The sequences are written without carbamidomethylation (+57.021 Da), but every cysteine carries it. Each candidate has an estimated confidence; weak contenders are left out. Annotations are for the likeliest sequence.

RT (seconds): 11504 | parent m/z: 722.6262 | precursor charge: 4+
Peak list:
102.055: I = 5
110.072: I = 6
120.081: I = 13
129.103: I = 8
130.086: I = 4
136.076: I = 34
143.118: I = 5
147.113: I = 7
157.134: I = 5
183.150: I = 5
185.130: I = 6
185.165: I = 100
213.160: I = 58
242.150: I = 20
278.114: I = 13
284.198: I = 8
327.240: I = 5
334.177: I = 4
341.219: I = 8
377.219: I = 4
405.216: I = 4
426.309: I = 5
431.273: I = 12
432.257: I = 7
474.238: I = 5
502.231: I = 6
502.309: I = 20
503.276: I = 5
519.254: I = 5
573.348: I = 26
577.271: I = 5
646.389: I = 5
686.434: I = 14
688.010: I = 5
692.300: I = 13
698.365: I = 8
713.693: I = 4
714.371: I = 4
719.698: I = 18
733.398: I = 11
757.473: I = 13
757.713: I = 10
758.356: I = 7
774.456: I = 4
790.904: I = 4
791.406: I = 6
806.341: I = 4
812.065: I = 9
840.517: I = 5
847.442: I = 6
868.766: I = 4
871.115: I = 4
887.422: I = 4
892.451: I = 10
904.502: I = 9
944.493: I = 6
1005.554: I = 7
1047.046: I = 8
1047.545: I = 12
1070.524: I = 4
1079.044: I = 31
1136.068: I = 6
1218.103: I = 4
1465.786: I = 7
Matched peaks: 147.113 is y1 +K, 431.273 is y4 +GAR, 502.309 is y5 +A, 573.348 is y6 +A, 686.434 is y7 +L, 757.473 is y8 +A, 904.502 is y9 +M(+15.99), 1005.554 is y10 +T, 503.276 is y10++, 1465.786 is y14, 733.398 is y14++, 790.904 is y15++ +D, 944.493 is y18++ +GHI, 1079.044 is y21++ +PGD, 719.698 is y21+++, 1136.068 is y22++ +N, 757.713 is y22+++, 812.065 is y23+++ +Y, 868.766 is y25+++ +GL, 892.451 is y26+++ +A, 213.160 is b2 +VL, 284.198 is b3 +A, 341.219 is b4 +G, 129.103 is y1-H2O, 130.086 is y1-NH3, 1047.046 is y21-CH4SO++, 1070.524 is y21-NH3++, 185.165 is a2, 157.134 is internal-LA-CO, 185.130 is internal-LA, 242.150 is internal-LAG, 278.114 is internal-YN, 334.177 is internal-GLY, 405.216 is internal-AGLY, 577.271 is internal-PGDGHI, 110.072 is immonium H, 136.076 is immonium Y, 791.406 is y15++ isotope, 1047.545 is y21-CH4SO++ isotope
Sequence: VLAGLYNPGDGHIDPYSLTM(+15.99)ALAAGARK (high)
Molecular formula: C128H203N35O39S | Matched intensity: 79%

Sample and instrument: Sample organism: Homo sapiens. Sample conditions: method: Q Exactive, LC-MS/MS. Protein cleavage by trypsin. Fragmentation mode: HCD.